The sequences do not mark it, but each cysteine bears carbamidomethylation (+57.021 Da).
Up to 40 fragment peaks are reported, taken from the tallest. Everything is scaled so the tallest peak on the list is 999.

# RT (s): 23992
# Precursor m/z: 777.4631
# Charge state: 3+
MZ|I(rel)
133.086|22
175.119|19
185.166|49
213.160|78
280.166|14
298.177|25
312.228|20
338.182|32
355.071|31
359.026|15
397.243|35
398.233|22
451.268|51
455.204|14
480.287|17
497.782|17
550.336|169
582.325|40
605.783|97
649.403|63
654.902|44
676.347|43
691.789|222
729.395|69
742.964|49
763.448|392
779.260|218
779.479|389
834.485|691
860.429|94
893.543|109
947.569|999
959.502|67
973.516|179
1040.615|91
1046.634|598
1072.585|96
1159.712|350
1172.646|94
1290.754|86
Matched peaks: 175.119 y1+, 338.182 y2+, 451.268 y3+, 550.336 y4+, 649.403 y5+, 763.448 y6+, 834.485 y7+, 947.569 y8+, 1046.634 y9+, 1159.712 y10+, 1290.754 y11+, 213.160 b2+, 312.228 b3+, 893.543 b9+, 1040.615 b10+, 185.166 a2+, 280.166 internal PSI-H2O, 298.177 internal PSI, 397.243 internal VPSI, 582.325 internal PSIVNA
Peptide: LVVPSIVNAFMLVLANVVLYR [99%]
Monoisotopic mass: 2329.3596 Da
Precursor error: +3.4 ppm
Intensity explained: 68%
Cleavages seen: 14 of 20
Species: Toxoplasma gondii
Order taken from the database: L1-V2, P4-A9

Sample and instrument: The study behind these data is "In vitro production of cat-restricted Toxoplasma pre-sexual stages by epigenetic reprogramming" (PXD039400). Species listed for the study: Homo sapiens and Toxoplasma gondii RH. Sample details: strain: RH AP2XII-1 mAID / AP2XI-2 mAID; material: infected human foreskin fibroblast cells; genotype: AP2XII-1 and AP2XI-2 conditional double knockdown (auxin-inducible degron); treatment: indole-3-acetic acid (AP2 depletion); time: 48 h; medium: DMEM with 10% fetal bovine serum. The protease here was trypsin. Tandem mass spectra were obtained on Q Exactive HF.